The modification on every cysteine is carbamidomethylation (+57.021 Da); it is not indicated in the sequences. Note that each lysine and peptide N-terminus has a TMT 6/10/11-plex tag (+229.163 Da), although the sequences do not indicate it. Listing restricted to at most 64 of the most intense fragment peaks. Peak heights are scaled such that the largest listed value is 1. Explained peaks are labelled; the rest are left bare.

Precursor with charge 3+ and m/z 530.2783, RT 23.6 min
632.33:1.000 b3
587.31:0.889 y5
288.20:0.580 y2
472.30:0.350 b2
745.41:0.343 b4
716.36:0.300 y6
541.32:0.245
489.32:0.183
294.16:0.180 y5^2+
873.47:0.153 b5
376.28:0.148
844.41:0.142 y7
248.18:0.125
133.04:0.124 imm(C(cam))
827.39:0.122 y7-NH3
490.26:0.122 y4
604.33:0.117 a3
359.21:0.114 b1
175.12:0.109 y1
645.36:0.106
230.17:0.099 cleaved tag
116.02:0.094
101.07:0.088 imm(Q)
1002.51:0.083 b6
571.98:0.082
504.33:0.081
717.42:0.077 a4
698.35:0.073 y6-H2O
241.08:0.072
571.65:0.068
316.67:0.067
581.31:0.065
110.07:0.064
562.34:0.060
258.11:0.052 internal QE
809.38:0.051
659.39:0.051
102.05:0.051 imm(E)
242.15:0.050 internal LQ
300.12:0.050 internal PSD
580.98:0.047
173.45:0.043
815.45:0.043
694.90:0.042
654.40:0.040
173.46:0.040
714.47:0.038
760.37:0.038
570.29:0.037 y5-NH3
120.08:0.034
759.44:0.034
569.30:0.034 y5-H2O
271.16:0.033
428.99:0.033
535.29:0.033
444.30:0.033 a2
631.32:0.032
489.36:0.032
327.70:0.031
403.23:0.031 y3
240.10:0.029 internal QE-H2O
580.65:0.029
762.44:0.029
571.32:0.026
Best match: ELCLQEPSDLR (very high)
Mods: only the fixed ones
Calculated mass: 1587.8129 Da
Error: +0.1 ppm
Explained intensity: 71%
Backbone bonds with an ion: 10 of 10
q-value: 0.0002
Protein match: Armadillo repeat-containing protein 3 (ARMC3, Q5W041)
Location: 589-599
Species: Homo sapiens

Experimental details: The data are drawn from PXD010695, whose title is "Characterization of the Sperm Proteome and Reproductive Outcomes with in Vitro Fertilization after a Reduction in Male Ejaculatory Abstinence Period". Sample species: Homo sapiens. The sample: material: sperm from semen; clinical group: normal. Protease: trypsin. Acquisition details: instrument Orbitrap Fusion, fragmentation HCD.